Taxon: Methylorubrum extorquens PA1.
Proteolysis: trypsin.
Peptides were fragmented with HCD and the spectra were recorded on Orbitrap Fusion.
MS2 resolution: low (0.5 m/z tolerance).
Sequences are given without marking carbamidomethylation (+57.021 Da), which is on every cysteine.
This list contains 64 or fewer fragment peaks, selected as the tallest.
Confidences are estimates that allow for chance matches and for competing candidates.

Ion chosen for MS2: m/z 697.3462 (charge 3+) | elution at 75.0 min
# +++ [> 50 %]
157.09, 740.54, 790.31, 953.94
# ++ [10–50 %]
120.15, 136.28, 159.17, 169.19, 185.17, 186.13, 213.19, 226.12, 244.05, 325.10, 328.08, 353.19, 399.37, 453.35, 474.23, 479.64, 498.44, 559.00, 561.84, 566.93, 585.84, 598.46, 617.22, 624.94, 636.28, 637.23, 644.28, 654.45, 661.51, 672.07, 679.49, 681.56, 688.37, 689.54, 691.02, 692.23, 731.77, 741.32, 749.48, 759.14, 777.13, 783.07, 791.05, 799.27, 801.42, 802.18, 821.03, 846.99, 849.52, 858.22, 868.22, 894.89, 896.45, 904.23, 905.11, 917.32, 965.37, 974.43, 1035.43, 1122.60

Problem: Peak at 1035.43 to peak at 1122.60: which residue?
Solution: The gap amounts to 87.17; the matching residue is serine (S) at residue mass 87.03.

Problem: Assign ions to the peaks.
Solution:
| m/z | ion |
|---|---|
| 474.23 | y(4) |
| 637.23 | y(5) |
| 1035.43 | y(8) |
| 1122.60 | y(9) |
| 561.84 | y(9)^2 |
| 691.02 | y(11)^2 |
| 740.54 | y(12)^2 |
| 790.31 | y(13)^2 |
| 904.23 | y(15)^2 |
| 953.94 | y(16)^2 |
| 636.28 | y(16)^3 |
| 185.17 | b(2) |
| 157.09 | a(2) or y(1)-H2O |
| 399.37 | b(4) or y(6)^2 |
| 136.28 | imm Y |

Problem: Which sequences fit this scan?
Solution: ALVDLVVEESHTCYLGER
Confidence: 0.99
Other possibilities: n/a

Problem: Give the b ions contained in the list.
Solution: b2.

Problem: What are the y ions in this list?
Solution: y4, y5, y8, y9, y11, y12, y13, y15 and y16.

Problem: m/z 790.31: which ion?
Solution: The peak at m/z 790.31 is the ion y(13)^2, which here means the last 13 residues (VVEESHTCYLGER), charge 2+.